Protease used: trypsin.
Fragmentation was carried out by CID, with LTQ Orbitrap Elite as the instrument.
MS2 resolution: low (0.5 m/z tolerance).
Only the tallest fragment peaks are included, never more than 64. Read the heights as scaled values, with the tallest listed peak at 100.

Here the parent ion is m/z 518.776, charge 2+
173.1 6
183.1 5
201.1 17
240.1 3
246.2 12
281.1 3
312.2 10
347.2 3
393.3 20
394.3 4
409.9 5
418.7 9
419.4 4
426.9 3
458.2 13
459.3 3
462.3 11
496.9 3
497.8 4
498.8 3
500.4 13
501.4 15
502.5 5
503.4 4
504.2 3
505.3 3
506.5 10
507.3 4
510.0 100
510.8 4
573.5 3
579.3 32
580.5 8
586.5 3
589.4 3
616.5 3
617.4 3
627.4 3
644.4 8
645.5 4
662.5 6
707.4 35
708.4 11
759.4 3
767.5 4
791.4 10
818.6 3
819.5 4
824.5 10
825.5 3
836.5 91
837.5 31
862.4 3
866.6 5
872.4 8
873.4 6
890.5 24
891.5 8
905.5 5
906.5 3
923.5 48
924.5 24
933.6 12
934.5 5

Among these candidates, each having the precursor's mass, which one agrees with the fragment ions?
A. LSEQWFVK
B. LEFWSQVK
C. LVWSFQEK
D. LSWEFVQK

A, sequence LSEQWFVK.

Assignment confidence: 0.99
Peak identities:
246.2: y(2)
393.3: y(3)
579.3: y(4)
707.4: y(5)
836.5: y(6)
418.7: y(6)^2
923.5: y(7)
462.3: y(7)^2
201.1: b(2)
458.2: b(4)
644.4: b(5)
791.4: b(6)
890.5: b(7)
819.5: y(6)-NH3
905.5: y(7)-H2O
183.1: b(2)-H2O
312.2: b(3)-H2O
627.4: b(5)-NH3
872.4: b(7)-H2O
173.1: a(2)
510.0: prec-H2O^2
394.3: y(3)+i
459.3: b(4)+i
580.5: y(4)+i
645.5: b(5)+i
708.4: y(5)+i
837.5: y(6)+i
891.5: b(7)+i
924.5: y(7)+i